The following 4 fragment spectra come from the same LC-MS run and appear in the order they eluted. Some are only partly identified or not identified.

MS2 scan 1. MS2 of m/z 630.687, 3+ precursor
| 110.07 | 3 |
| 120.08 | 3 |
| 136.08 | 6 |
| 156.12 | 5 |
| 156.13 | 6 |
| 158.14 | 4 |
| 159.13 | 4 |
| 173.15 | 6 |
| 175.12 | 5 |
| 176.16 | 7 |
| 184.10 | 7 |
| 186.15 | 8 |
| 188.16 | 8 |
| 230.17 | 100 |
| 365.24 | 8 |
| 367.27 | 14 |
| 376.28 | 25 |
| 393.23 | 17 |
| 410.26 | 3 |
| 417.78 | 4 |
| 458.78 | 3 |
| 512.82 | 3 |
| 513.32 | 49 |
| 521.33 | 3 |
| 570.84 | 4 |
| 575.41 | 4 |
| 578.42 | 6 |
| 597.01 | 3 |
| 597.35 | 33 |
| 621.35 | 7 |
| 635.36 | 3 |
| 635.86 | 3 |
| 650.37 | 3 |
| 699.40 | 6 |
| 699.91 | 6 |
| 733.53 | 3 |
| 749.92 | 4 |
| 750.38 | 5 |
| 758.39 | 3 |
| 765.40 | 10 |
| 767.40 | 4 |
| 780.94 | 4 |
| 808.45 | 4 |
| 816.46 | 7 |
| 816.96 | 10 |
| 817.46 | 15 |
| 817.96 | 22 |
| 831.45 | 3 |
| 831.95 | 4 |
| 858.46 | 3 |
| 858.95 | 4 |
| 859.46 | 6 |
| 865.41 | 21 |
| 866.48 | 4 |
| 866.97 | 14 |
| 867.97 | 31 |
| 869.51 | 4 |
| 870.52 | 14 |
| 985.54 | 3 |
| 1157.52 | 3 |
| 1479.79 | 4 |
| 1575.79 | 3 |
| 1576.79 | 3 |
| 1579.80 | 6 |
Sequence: [+229.1629]-YK[+100.0160]EDYEK[+229.1629]K[+229.1629]
Est. probability: 90%
Chemical formula: C78[13C]12H139N14[15N]3O26; Calculated monoisotopic mass: 1889.0391 Da; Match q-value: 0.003; Residues whose order the peaks leave open: Y5-E6
Peaks accounted for:
| 110.07 | 3 | "n/a"
| 120.08 | 3 | "n/a"
| 136.08 | 6 | "imm. Y"
| 156.12 | 5 | "n/a"
| 156.13 | 6 | "n/a"
| 158.14 | 4 | "n/a"
| 159.13 | 4 | "n/a"
| 173.15 | 6 | "n/a"
| 175.12 | 5 | "n/a"
| 176.16 | 7 | "n/a"
| 184.10 | 7 | "n/a"
| 186.15 | 8 | "n/a"
| 188.16 | 8 | "n/a"
| 230.17 | 100 | "tag ion"
| 365.24 | 8 | "a1"
| 367.27 | 14 | "y2++"
| 376.28 | 25 | "y1"
| 393.23 | 17 | "b1"
| 410.26 | 3 | "n/a"
| 417.78 | 4 | "n/a"
| 458.78 | 3 | "n/a"
| 512.82 | 3 | "n/a"
| 513.32 | 49 | "y4++"
| 521.33 | 3 | "n/a"
| 570.84 | 4 | "y5++"
| 575.41 | 4 | "n/a"
| 578.42 | 6 | "n/a"
| 597.01 | 3 | "n/a"
| 597.35 | 33 | "n/a"
| 621.35 | 7 | "b2"
| 635.36 | 3 | "y6++"
| 635.86 | 3 | "y6++ isotope"
| 650.37 | 3 | "internal YEK[+229.1629]"
| 699.40 | 6 | "n/a"
| 699.91 | 6 | "n/a"
| 733.53 | 3 | "y2"
| 749.92 | 4 | "n/a"
| 750.38 | 5 | "b3"
| 758.39 | 3 | "n/a"
| 765.40 | 10 | "internal DYEK[+229.1629]"
| 767.40 | 4 | "n/a"
| 780.94 | 4 | "n/a"
| 808.45 | 4 | "n/a"
| 816.46 | 7 | "n/a"
| 816.96 | 10 | "n/a"
| 817.46 | 15 | "n/a"
| 817.96 | 22 | "n/a"
| 831.45 | 3 | "n/a"
| 831.95 | 4 | "n/a"
| 858.46 | 3 | "n/a"
| 858.95 | 4 | "n/a"
| 859.46 | 6 | "n/a"
| 865.41 | 21 | "b4"
| 866.48 | 4 | "n/a"
| 866.97 | 14 | "n/a"
| 867.97 | 31 | "n/a"
| 869.51 | 4 | "n/a"
| 870.52 | 14 | "n/a"
| 985.54 | 3 | "n/a"
| 1157.52 | 3 | "b6"
| 1479.79 | 4 | "n/a"
| 1575.79 | 3 | "n/a"
| 1576.79 | 3 | "n/a"
| 1579.80 | 6 | "n/a"

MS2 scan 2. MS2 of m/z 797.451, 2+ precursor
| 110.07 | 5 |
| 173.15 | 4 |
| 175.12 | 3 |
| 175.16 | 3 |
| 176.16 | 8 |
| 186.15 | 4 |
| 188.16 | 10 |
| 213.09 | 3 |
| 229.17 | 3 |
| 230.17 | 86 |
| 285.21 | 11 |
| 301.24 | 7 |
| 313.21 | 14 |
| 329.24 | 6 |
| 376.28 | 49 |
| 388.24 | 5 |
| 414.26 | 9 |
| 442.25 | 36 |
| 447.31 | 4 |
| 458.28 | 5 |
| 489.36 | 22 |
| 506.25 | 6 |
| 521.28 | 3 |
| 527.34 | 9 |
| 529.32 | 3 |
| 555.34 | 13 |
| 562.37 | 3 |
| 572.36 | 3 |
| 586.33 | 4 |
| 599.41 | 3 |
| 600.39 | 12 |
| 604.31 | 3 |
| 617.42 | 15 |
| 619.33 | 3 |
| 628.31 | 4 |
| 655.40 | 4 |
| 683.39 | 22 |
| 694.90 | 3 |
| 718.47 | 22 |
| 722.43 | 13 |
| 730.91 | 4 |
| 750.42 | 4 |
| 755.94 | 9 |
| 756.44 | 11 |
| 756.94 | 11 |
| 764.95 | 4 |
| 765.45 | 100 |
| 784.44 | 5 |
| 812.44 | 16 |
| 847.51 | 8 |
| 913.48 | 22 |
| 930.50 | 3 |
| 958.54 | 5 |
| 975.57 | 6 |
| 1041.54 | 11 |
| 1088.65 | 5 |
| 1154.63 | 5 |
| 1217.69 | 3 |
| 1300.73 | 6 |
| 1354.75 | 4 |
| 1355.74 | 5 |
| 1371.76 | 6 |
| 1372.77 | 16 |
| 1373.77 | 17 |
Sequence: [+229.1629]-M[+15.9949]ELQETQLK[+229.1629]
Est. probability: 75%
Peaks accounted for:
| 110.07 | 5 | "n/a"
| 173.15 | 4 | "n/a"
| 175.12 | 3 | "n/a"
| 175.16 | 3 | "n/a"
| 176.16 | 8 | "n/a"
| 186.15 | 4 | "n/a"
| 188.16 | 10 | "n/a"
| 213.09 | 3 | "n/a"
| 229.17 | 3 | "n/a"
| 230.17 | 86 | "tag ion"
| 285.21 | 11 | "n/a"
| 301.24 | 7 | "n/a"
| 313.21 | 14 | "n/a"
| 329.24 | 6 | "n/a"
| 376.28 | 49 | "y1"
| 388.24 | 5 | "n/a"
| 414.26 | 9 | "n/a"
| 442.25 | 36 | "b2-CH4SO"
| 447.31 | 4 | "n/a"
| 458.28 | 5 | "n/a"
| 489.36 | 22 | "y2"
| 506.25 | 6 | "b2"
| 521.28 | 3 | "n/a"
| 527.34 | 9 | "n/a"
| 529.32 | 3 | "n/a"
| 555.34 | 13 | "b3-CH4SO"
| 562.37 | 3 | "n/a"
| 572.36 | 3 | "n/a"
| 586.33 | 4 | "n/a"
| 599.41 | 3 | "y3-H2O"
| 600.39 | 12 | "y3-NH3"
| 604.31 | 3 | "n/a"
| 617.42 | 15 | "y3"
| 619.33 | 3 | "b3"
| 628.31 | 4 | "n/a"
| 655.40 | 4 | "n/a"
| 683.39 | 22 | "b4-CH4SO"
| 694.90 | 3 | "n/a"
| 718.47 | 22 | "y4"
| 722.43 | 13 | "n/a"
| 730.91 | 4 | "n/a"
| 750.42 | 4 | "n/a"
| 755.94 | 9 | "n/a"
| 756.44 | 11 | "n/a"
| 756.94 | 11 | "n/a"
| 764.95 | 4 | "n/a"
| 765.45 | 100 | "prec-CH4SO++"
| 784.44 | 5 | "n/a"
| 812.44 | 16 | "b5-CH4SO"
| 847.51 | 8 | "y5"
| 913.48 | 22 | "b6-CH4SO"
| 930.50 | 3 | "n/a"
| 958.54 | 5 | "y6-NH3"
| 975.57 | 6 | "y6"
| 1041.54 | 11 | "b7-CH4SO"
| 1088.65 | 5 | "y7"
| 1154.63 | 5 | "b8-CH4SO"
| 1217.69 | 3 | "y8"
| 1300.73 | 6 | "n/a"
| 1354.75 | 4 | "n/a"
| 1355.74 | 5 | "n/a"
| 1371.76 | 6 | "n/a"
| 1372.77 | 16 | "n/a"
| 1373.77 | 17 | "n/a"

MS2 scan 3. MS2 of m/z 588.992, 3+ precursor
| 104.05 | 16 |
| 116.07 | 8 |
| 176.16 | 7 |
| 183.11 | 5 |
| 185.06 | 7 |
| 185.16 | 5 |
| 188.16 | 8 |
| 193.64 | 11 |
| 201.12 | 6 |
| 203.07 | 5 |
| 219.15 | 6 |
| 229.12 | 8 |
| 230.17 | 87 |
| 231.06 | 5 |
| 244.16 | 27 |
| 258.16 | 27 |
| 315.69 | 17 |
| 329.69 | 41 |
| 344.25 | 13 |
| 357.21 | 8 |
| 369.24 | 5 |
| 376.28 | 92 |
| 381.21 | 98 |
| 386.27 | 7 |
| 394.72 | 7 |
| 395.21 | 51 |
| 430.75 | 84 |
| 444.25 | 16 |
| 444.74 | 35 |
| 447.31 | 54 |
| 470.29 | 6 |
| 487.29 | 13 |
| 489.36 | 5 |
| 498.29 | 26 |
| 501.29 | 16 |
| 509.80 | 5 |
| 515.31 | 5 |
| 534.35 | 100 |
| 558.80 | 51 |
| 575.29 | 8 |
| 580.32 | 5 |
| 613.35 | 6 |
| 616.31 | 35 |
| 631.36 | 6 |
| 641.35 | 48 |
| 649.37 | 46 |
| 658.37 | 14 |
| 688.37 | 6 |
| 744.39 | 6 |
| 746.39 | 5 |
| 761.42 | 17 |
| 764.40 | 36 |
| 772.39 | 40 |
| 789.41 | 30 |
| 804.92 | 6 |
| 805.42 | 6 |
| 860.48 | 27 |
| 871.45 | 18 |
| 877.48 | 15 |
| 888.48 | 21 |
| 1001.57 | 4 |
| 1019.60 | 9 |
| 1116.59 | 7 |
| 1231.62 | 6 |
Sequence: [+229.1629]-REE[+14.0157]MVLDDSAK[+229.1629]
Est. probability: 90%
Chemical formula: C69[13C]8H131N17[15N]2O25S; Calculated monoisotopic mass: 1763.9493 Da; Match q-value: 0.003; Taxon: Mus musculus; Residues whose order the peaks leave open: none
Peaks accounted for:
| 104.05 | 16 | "imm. M"
| 116.07 | 8 | "n/a"
| 176.16 | 7 | "n/a"
| 183.11 | 5 | "n/a"
| 185.06 | 7 | "internal DS-H2O"
| 185.16 | 5 | "n/a"
| 188.16 | 8 | "n/a"
| 193.64 | 11 | "b1++"
| 201.12 | 6 | "internal LD-CO"
| 203.07 | 5 | "internal DS"
| 219.15 | 6 | "n/a"
| 229.12 | 8 | "internal LD"
| 230.17 | 87 | "tag ion"
| 231.06 | 5 | "internal DD"
| 244.16 | 27 | "n/a"
| 258.16 | 27 | "b2++"
| 315.69 | 17 | "n/a"
| 329.69 | 41 | "b3++"
| 344.25 | 13 | "n/a"
| 357.21 | 8 | "n/a"
| 369.24 | 5 | "n/a"
| 376.28 | 92 | "y1"
| 381.21 | 98 | "n/a"
| 386.27 | 7 | "b1"
| 394.72 | 7 | "n/a"
| 395.21 | 51 | "b4++"
| 430.75 | 84 | "n/a"
| 444.25 | 16 | "n/a"
| 444.74 | 35 | "b5++"
| 447.31 | 54 | "y2"
| 470.29 | 6 | "n/a"
| 487.29 | 13 | "n/a"
| 489.36 | 5 | "n/a"
| 498.29 | 26 | "b2-NH3"
| 501.29 | 16 | "b6++"
| 509.80 | 5 | "n/a"
| 515.31 | 5 | "b2"
| 534.35 | 100 | "y3"
| 558.80 | 51 | "b7++"
| 575.29 | 8 | "n/a"
| 580.32 | 5 | "n/a"
| 613.35 | 6 | "n/a"
| 616.31 | 35 | "b8++"
| 631.36 | 6 | "y4-H2O"
| 641.35 | 48 | "b3-NH3"
| 649.37 | 46 | "y4"
| 658.37 | 14 | "b3"
| 688.37 | 6 | "n/a"
| 744.39 | 6 | "n/a"
| 746.39 | 5 | "y5-H2O"
| 761.42 | 17 | "a4"
| 764.40 | 36 | "y5"
| 772.39 | 40 | "b4-NH3"
| 789.41 | 30 | "b4"
| 804.92 | 6 | "n/a"
| 805.42 | 6 | "n/a"
| 860.48 | 27 | "a5"
| 871.45 | 18 | "b5-NH3"
| 877.48 | 15 | "y6"
| 888.48 | 21 | "b5"
| 1001.57 | 4 | "b6"
| 1019.60 | 9 | "n/a"
| 1116.59 | 7 | "b7"
| 1231.62 | 6 | "b8"

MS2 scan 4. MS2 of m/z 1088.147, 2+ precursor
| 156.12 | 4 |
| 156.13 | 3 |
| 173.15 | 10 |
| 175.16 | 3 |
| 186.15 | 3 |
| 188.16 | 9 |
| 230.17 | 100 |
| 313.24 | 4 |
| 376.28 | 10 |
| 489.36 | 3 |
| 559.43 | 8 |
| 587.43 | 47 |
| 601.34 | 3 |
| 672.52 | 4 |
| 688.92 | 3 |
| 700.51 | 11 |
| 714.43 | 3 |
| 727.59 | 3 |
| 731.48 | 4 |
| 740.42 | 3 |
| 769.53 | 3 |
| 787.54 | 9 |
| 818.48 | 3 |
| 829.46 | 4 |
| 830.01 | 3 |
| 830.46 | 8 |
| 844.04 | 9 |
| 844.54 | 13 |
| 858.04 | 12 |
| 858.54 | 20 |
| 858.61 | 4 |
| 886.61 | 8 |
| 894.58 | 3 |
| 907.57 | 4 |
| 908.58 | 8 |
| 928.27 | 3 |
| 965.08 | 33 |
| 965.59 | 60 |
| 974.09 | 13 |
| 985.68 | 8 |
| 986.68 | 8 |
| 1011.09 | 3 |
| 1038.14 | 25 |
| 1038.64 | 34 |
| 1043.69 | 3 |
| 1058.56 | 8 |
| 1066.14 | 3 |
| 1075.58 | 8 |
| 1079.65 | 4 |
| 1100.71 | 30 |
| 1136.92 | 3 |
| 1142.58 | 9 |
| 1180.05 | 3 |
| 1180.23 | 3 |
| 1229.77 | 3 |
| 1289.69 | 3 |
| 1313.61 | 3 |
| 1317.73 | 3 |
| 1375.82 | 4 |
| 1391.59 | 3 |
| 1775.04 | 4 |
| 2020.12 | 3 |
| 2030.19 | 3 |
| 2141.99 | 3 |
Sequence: [+229.1629]-K[+229.1629]LSVVDQEK[+100.0160]VDK[+229.1629]
Est. probability: 90%
Chemical formula: C88[13C]12H170N19[15N]3O30; Calculated monoisotopic mass: 2174.2767 Da; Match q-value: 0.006; Taxon: Mus musculus; Residues whose order the peaks leave open: Q7-E8, K9-D11
Peaks accounted for:
| 156.12 | 4 | "n/a"
| 156.13 | 3 | "n/a"
| 173.15 | 10 | "n/a"
| 175.16 | 3 | "n/a"
| 186.15 | 3 | "n/a"
| 188.16 | 9 | "n/a"
| 230.17 | 100 | "tag ion"
| 313.24 | 4 | "n/a"
| 376.28 | 10 | "y1"
| 489.36 | 3 | "n/a"
| 559.43 | 8 | "a1"
| 587.43 | 47 | "b1"
| 601.34 | 3 | "n/a"
| 672.52 | 4 | "a2"
| 688.92 | 3 | "n/a"
| 700.51 | 11 | "b2"
| 714.43 | 3 | "n/a"
| 727.59 | 3 | "n/a"
| 731.48 | 4 | "n/a"
| 740.42 | 3 | "n/a"
| 769.53 | 3 | "b3-H2O"
| 787.54 | 9 | "b3"
| 818.48 | 3 | "y4"
| 829.46 | 4 | "n/a"
| 830.01 | 3 | "n/a"
| 830.46 | 8 | "n/a"
| 844.04 | 9 | "n/a"
| 844.54 | 13 | "n/a"
| 858.04 | 12 | "n/a"
| 858.54 | 20 | "n/a"
| 858.61 | 4 | "n/a"
| 886.61 | 8 | "b4"
| 894.58 | 3 | "n/a"
| 907.57 | 4 | "n/a"
| 908.58 | 8 | "n/a"
| 928.27 | 3 | "n/a"
| 965.08 | 33 | "n/a"
| 965.59 | 60 | "n/a"
| 974.09 | 13 | "n/a"
| 985.68 | 8 | "b5"
| 986.68 | 8 | "b5 isotope"
| 1011.09 | 3 | "n/a"
| 1038.14 | 25 | "n/a"
| 1038.64 | 34 | "n/a"
| 1043.69 | 3 | "n/a"
| 1058.56 | 8 | "y6-NH3"
| 1066.14 | 3 | "n/a"
| 1075.58 | 8 | "y6"
| 1079.65 | 4 | "n/a"
| 1100.71 | 30 | "b6"
| 1136.92 | 3 | "n/a"
| 1142.58 | 9 | "n/a"
| 1180.05 | 3 | "n/a"
| 1180.23 | 3 | "n/a"
| 1229.77 | 3 | "n/a"
| 1289.69 | 3 | "y8"
| 1313.61 | 3 | "n/a"
| 1317.73 | 3 | "n/a"
| 1375.82 | 4 | "n/a"
| 1391.59 | 3 | "n/a"
| 1775.04 | 4 | "n/a"
| 2020.12 | 3 | "n/a"
| 2030.19 | 3 | "n/a"
| 2141.99 | 3 | "n/a"

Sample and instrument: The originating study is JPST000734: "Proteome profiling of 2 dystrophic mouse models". The sample was obtained from Mus musculus. Experimental condition: strain: C57BL/6 background; material: tibialis anterior muscle; health: mixed: healthy and Duchenne muscular dystrophy models; time: 16 weeks of age; multiplexed genotypes: wild type, mdx, mdx52 (3 mice each); fraction: IEF fraction 47. The protease used was trypsin. For these measurements the instrument was Q Exactive and fragmentation was done by HCD.